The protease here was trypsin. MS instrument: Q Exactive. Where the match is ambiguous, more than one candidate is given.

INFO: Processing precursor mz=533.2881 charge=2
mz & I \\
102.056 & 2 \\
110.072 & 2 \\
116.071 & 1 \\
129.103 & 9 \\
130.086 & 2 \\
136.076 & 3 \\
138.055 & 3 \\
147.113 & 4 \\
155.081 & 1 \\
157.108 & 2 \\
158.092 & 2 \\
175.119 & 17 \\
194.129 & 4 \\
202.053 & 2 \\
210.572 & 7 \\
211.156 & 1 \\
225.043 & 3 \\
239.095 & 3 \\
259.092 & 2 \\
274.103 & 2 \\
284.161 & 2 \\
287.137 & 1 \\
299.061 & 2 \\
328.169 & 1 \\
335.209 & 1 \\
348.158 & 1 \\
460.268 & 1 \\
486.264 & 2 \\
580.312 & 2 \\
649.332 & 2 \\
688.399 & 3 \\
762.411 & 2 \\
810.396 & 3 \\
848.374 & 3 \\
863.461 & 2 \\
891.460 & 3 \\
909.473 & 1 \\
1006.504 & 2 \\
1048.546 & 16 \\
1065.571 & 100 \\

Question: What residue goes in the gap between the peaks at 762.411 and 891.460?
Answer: The gap is 129.049, which matches glutamate (E), residue mass 129.043.

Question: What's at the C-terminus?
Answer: Residue: arginine (R).

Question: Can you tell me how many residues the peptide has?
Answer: The peptide has 8 residues.

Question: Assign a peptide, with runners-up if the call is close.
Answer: RVTEYIER (prob. 0.99)

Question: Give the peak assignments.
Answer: 102.06 = E immonium; 136.08 = Y immonium; 157.11 = y1-H2O+; 158.09 = y1-NH3+; 175.12 = y1+; 287.14 = y2-NH3+; 486.26 = b4+; 580.31 = y4+; 649.33 = b5+; 762.41 = b6+; 810.40 = y6+; 863.46 = a7+; 891.46 = b7+; 909.47 = y7+; 1065.57 = prec+

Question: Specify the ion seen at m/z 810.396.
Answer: m/z 810.396 corresponds to y6+, i.e. the last 6 residues (TEYIER), charge 1+.

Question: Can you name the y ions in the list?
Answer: y1, y4, y6 and y7.

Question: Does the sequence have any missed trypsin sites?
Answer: Yes, 1: after R1.